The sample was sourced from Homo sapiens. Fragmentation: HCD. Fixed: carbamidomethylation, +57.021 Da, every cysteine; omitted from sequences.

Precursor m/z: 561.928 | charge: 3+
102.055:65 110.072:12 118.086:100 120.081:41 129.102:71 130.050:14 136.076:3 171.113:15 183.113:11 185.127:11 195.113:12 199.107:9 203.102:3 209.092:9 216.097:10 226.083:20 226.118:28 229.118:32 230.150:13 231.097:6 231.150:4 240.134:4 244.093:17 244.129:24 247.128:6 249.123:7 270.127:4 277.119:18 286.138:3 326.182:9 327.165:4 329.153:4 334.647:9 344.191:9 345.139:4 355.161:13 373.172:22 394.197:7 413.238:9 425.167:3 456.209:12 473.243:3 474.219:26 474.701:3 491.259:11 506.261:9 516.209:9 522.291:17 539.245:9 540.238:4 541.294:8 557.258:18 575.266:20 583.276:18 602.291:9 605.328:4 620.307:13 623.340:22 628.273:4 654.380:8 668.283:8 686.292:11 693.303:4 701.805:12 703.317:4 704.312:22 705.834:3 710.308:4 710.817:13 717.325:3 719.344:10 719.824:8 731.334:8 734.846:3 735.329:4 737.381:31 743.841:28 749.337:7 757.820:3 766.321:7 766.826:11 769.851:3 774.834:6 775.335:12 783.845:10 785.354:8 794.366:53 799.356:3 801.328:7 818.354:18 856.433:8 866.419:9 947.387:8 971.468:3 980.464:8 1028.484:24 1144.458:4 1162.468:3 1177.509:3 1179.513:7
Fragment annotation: 102.055 imm(E); 118.086 y1; 120.081 imm(F); 203.102 int(TT); 216.097 int(NT); 226.083 int(EN-H2O); 226.118 b2-H2O; 229.118 y2-H2O; 230.150 int(TK); 231.097 int(ET); 244.093 int(EN); 244.129 b2; 247.128 y2; 249.123 int(FE-CO); 277.119 int(FE); 326.182 int(NTK-H2O); 344.191 int(NTK); 345.139 int(TEN); 355.161 b3-H2O; 373.172 b3; 394.197 y3; 456.209 b4-H2O; 474.219 b4; 491.259 int(NTKF); 506.261 int(TKFE); 522.291 y4; 557.258 b5-H2O; 575.266 b5; 605.328 y5-H2O; 623.340 y5; 686.292 b6-H2O; 704.312 b6; 710.817 b12-NH3 2+; 737.381 y6; 774.834 b13-H2O 2+; 775.335 b13-NH3 2+; 783.845 b13 2+; 801.328 b7-NH3; 818.354 b7; 866.419 y7; 947.387 b8; 980.464 y8
Sequences that fit:
1. DKETTENENTKFEV	99%
Modified residues: none
Formula: C70H110N18O30
Intensity explained: 58%
Bond coverage: 12 of 13
Protein's organism: Homo sapiens